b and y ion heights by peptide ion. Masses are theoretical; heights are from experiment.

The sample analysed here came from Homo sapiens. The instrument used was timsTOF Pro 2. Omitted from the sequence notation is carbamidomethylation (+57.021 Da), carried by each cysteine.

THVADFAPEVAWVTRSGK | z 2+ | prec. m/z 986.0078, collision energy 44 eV
mz 239.114 abund 999 = b2+
mz 338.182 abund 353 = b3+
mz 409.219 abund 891 = b4+
mz 524.246 abund 484 = b5+
mz 548.315 abund 415 = y5+
mz 647.383 abund 991 = y6+
mz 671.315 abund 599 = b6+
mz 742.352 abund 707 = b7+
mz 968.447 abund 338 = b9+
mz 1067.516 abund 369 = b10+
mz 1138.553 abund 453 = b11+
mz 1229.664 abund 315 = y11+
mz 1300.701 abund 192 = y12+
mz 1324.632 abund 323 = b12+
mz 1447.769 abund 192 = y13+
mz 1562.796 abund 592 = y14+

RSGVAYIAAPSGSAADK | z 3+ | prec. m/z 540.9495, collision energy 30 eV
mz 262.140 abund 176 = y2+
mz 333.177 abund 184 = y3+
mz 366.680 abund 266 = y8++
mz 374.211 abund 17 = b7++
mz 404.214 abund 159 = y4+
mz 409.730 abund 315 = b8++
mz 471.267 abund 529 = b5+
mz 491.246 abund 94 = y5+
mz 548.267 abund 152 = y6+
mz 634.331 abund 954 = b6+
mz 635.299 abund 322 = y7+
mz 732.352 abund 999 = y8+
mz 747.415 abund 330 = b7+
mz 803.389 abund 236 = y9+
mz 818.452 abund 320 = b8+
mz 874.427 abund 208 = y10+
mz 889.489 abund 197 = b9+
mz 987.511 abund 161 = y11+

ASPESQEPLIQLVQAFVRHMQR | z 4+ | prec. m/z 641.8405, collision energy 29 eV
mz 472.204 abund 70 = b5+
mz 571.277 abund 70 = y4+
mz 586.809 abund 890 = y9++
mz 636.343 abund 737 = y10++
mz 692.885 abund 999 = y11++
mz 727.378 abund 58 = y5+
mz 729.305 abund 468 = b7+
mz 756.914 abund 493 = y12++
mz 813.456 abund 737 = y13++
mz 869.999 abund 461 = y14++
mz 918.525 abund 679 = y15++
mz 939.442 abund 666 = b9+
mz 983.046 abund 58 = y16++
mz 1052.526 abund 468 = b10+

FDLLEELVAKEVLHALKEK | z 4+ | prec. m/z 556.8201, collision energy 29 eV
mz 376.187 abund 726 = b3+
mz 517.334 abund 681 = y4+
mz 588.372 abund 507 = y5+
mz 633.382 abund 469 = y11++
mz 739.459 abund 923 = y13++
mz 803.980 abund 620 = y14++
mz 838.515 abund 310 = y7+
mz 868.501 abund 893 = y15++
mz 925.043 abund 719 = y16++
mz 981.585 abund 999 = y17++

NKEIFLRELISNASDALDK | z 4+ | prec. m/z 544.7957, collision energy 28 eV
mz 375.224 abund 321 = y3+
mz 446.261 abund 505 = y4+
mz 485.272 abund 411 = b4+
mz 515.788 abund 40 = b8++
mz 561.288 abund 830 = y5+
mz 572.330 abund 794 = b9++
mz 628.872 abund 526 = b10++
mz 648.320 abund 999 = y6+
mz 672.388 abund 451 = b11++
mz 719.357 abund 447 = y7+
mz 729.409 abund 519 = b12++
mz 764.928 abund 325 = b13++
mz 772.918 abund 216 = y14++
mz 833.400 abund 508 = y8+
mz 920.432 abund 238 = y9+
mz 967.515 abund 343 = y17++
mz 1030.568 abund 209 = b8+
mz 1031.563 abund 260 = y18++
mz 1143.652 abund 357 = b9+
mz 1343.768 abund 292 = b11+

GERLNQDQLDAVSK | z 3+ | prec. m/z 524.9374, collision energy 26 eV
mz 234.145 abund 154 = y2+
mz 285.653 abund 136 = b5++
mz 333.213 abund 105 = y3+
mz 343.172 abund 174 = b3+
mz 349.683 abund 99 = b6++
mz 380.714 abund 134 = y7++
mz 404.250 abund 73 = y4+
mz 407.196 abund 438 = b7++
mz 438.227 abund 275 = y8++
mz 456.257 abund 216 = b4+
mz 471.225 abund 119 = b8++
mz 502.256 abund 101 = y9++
mz 519.277 abund 999 = y5+
mz 527.767 abund 109 = b9++
mz 559.278 abund 85 = y10++
mz 570.299 abund 469 = b5+
mz 585.281 abund 112 = b10++
mz 615.820 abund 87 = y11++
mz 620.799 abund 122 = b11++
mz 632.361 abund 648 = y6+
mz 693.870 abund 137 = y12++
mz 698.358 abund 197 = b6+
mz 758.392 abund 86 = y13++
mz 760.420 abund 433 = y7+
mz 813.385 abund 112 = b7+
mz 875.447 abund 92 = y8+
mz 941.444 abund 202 = b8+
mz 1003.505 abund 60 = y9+
mz 1054.528 abund 88 = b9+
mz 1240.592 abund 11 = b11+

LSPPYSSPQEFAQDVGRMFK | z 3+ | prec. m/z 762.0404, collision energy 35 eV
mz 369.210 abund 463 = y6++
mz 490.753 abund 321 = y8++
mz 526.271 abund 333 = y9++
mz 581.323 abund 166 = y4+
mz 638.344 abund 292 = y5+
mz 645.324 abund 296 = b6+
mz 664.327 abund 638 = y11++
mz 728.356 abund 471 = y12++
mz 732.356 abund 207 = b7+
mz 737.413 abund 366 = y6+
mz 820.398 abund 491 = y14++
mz 852.440 abund 422 = y7+
mz 863.914 abund 577 = y15++
mz 930.450 abund 195 = b17++
mz 945.446 abund 597 = y16++
mz 957.468 abund 374 = b9+
mz 980.498 abund 378 = y8+
mz 993.973 abund 670 = y17++
mz 1042.499 abund 999 = y18++
mz 1051.535 abund 203 = y9+
mz 1086.015 abund 309 = y19++
mz 1086.510 abund 414 = b10+
mz 1198.604 abund 296 = y10+

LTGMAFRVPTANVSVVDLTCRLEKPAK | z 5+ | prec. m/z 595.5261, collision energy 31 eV
mz 215.139 abund 76 = b2+
mz 218.150 abund 34 = y2+
mz 272.160 abund 80 = b3+
mz 315.203 abund 314 = y3+
mz 389.207 abund 58 = b7++
mz 403.201 abund 127 = b4+
mz 421.266 abund 77 = y7++
mz 438.742 abund 59 = b8++
mz 443.298 abund 254 = y4+
mz 474.238 abund 90 = b5+
mz 487.268 abund 146 = b9++
mz 501.282 abund 189 = y8++
mz 537.792 abund 154 = b10++
mz 551.805 abund 238 = y9++
mz 572.340 abund 61 = y5+
mz 573.310 abund 220 = b11++
mz 608.348 abund 487 = y10++
mz 621.307 abund 99 = b6+
mz 630.332 abund 303 = b12++
mz 665.861 abund 994 = y11++
mz 679.866 abund 105 = b13++
mz 685.424 abund 35 = y6+
mz 715.395 abund 999 = y12++
mz 723.382 abund 137 = b14++
mz 764.929 abund 580 = y13++
mz 777.408 abund 82 = b7+
mz 808.445 abund 736 = y14++
mz 822.451 abund 48 = b16++
mz 841.525 abund 62 = y7+
mz 857.980 abund 166 = y15++
mz 876.476 abund 234 = b8+
mz 915.001 abund 65 = y16++
mz 950.520 abund 71 = y17++
mz 973.529 abund 111 = b9+
mz 1001.044 abund 58 = y18++
mz 1001.556 abund 51 = y8+
mz 1049.570 abund 40 = y19++
mz 1074.576 abund 97 = b10+
mz 1102.604 abund 93 = y9+
mz 1145.614 abund 103 = b11+
mz 1177.155 abund 47 = y21++
mz 1215.688 abund 19 = y10+
mz 1259.656 abund 98 = b12+
mz 1330.715 abund 35 = y11+
mz 1358.725 abund 12 = b13+
mz 1429.783 abund 48 = y12+
mz 1430.762 abund 41 = y26++
mz 1445.757 abund 5 = b14+

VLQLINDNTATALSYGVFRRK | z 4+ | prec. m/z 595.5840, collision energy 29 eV
mz 213.160 abund 56 = b2+
mz 341.218 abund 578 = b3+
mz 381.740 abund 49 = y6++
mz 454.302 abund 389 = b4+
mz 463.272 abund 109 = y7++
mz 506.788 abund 362 = y8++
mz 563.330 abund 341 = y9++
mz 567.386 abund 325 = b5+
mz 598.849 abund 452 = y10++
mz 606.383 abund 58 = y4+
mz 649.372 abund 999 = y11++
mz 681.429 abund 145 = b6+
mz 684.891 abund 648 = y12++
mz 735.415 abund 322 = y13++
mz 792.436 abund 190 = y14++
mz 796.456 abund 119 = b7+
mz 849.950 abund 64 = y15++
mz 906.971 abund 83 = y16++
mz 910.499 abund 46 = b8+
mz 963.513 abund 89 = y17++
mz 1011.547 abund 127 = b9+
mz 1012.569 abund 30 = y8+
mz 1020.055 abund 79 = y18++
mz 1082.584 abund 49 = b10+

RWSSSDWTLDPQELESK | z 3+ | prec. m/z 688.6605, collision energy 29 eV
mz 234.145 abund 603 = y2+
mz 415.716 abund 525 = y7++
mz 430.220 abund 337 = b3+
mz 453.199 abund 422 = b7++
mz 473.230 abund 548 = y8++
mz 476.271 abund 337 = y4+
mz 503.723 abund 777 = b8++
mz 517.252 abund 540 = b4+
mz 529.772 abund 381 = y9++
mz 604.284 abund 215 = b5+
mz 605.314 abund 333 = y5+
mz 617.778 abund 492 = b10++
mz 666.304 abund 33 = b11++
mz 719.311 abund 684 = b6+
mz 733.373 abund 122 = y6+
mz 830.425 abund 999 = y7+
mz 905.390 abund 381 = b7+
mz 915.918 abund 414 = b15++
mz 945.452 abund 215 = y8+
mz 959.434 abund 189 = b16++
mz 1006.438 abund 400 = b8+
mz 1058.536 abund 407 = y9+
mz 1119.522 abund 289 = b9+
mz 1159.584 abund 344 = y10+
mz 1234.549 abund 477 = b10+

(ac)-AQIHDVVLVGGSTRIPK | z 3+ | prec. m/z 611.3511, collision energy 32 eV
mz 244.166 abund 220 = y2+
mz 351.219 abund 223 = y6++
mz 357.250 abund 213 = y3+
mz 379.730 abund 361 = y7++
mz 408.240 abund 342 = y8++
mz 457.775 abund 413 = y9++
mz 459.756 abund 270 = b8++
mz 509.290 abund 366 = b9++
mz 514.317 abund 251 = y10++
mz 566.311 abund 272 = b11++
mz 614.398 abund 84 = y5+
mz 701.430 abund 131 = y6+
mz 706.352 abund 410 = b6+
mz 738.402 abund 192 = b14++
mz 758.452 abund 575 = y7+
mz 794.944 abund 218 = b15++
mz 805.420 abund 959 = b7+
mz 815.473 abund 999 = y8+
mz 914.542 abund 347 = y9+
mz 918.504 abund 572 = b8+
mz 1017.573 abund 70 = b9+
mz 1027.626 abund 113 = y10+
mz 1074.594 abund 63 = b10+

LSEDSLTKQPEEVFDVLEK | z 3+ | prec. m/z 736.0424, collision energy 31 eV
mz 330.166 abund 766 = b3+
mz 488.308 abund 517 = y4+
mz 489.761 abund 609 = y8++
mz 501.759 abund 700 = b9++
mz 532.225 abund 573 = b5+
mz 550.285 abund 451 = b10++
mz 554.282 abund 385 = y9++
mz 602.808 abund 817 = y10++
mz 603.335 abund 684 = y5+
mz 614.806 abund 360 = b11++
mz 645.309 abund 461 = b6+
mz 666.838 abund 446 = y11++
mz 679.328 abund 507 = b12++
mz 728.862 abund 411 = b13++
mz 730.885 abund 649 = y12++
mz 746.357 abund 289 = b7+
mz 750.403 abund 649 = y6+
mz 781.409 abund 406 = y13++
mz 802.396 abund 218 = b14++
mz 837.951 abund 999 = y14++
mz 849.472 abund 345 = y7+
mz 874.452 abund 112 = b8+
mz 881.467 abund 847 = y15++
mz 909.444 abund 679 = b16++
mz 938.981 abund 553 = y16++
mz 978.514 abund 426 = y8+
mz 1002.510 abund 370 = b9+
mz 1003.502 abund 542 = y17++
mz 1047.018 abund 902 = y18++
mz 1204.610 abund 101 = y10+
mz 1228.606 abund 172 = b11+

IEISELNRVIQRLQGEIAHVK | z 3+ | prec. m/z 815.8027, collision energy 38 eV
mz 243.134 abund 477 = b2+
mz 246.181 abund 621 = y2+
mz 383.240 abund 455 = y3+
mz 443.250 abund 55 = b4+
mz 454.277 abund 649 = y4+
mz 567.361 abund 516 = y5+
mz 846.991 abund 827 = b14++
mz 940.023 abund 466 = b16++
mz 955.521 abund 377 = b8+
mz 996.565 abund 772 = b17++
mz 1032.084 abund 450 = b18++
mz 1045.595 abund 500 = y18++
mz 1100.614 abund 999 = b19++
mz 1102.137 abund 583 = y19++
mz 1150.148 abund 322 = b20++
mz 1150.669 abund 455 = y10+
mz 1167.673 abund 400 = b10+
mz 1295.732 abund 278 = b11+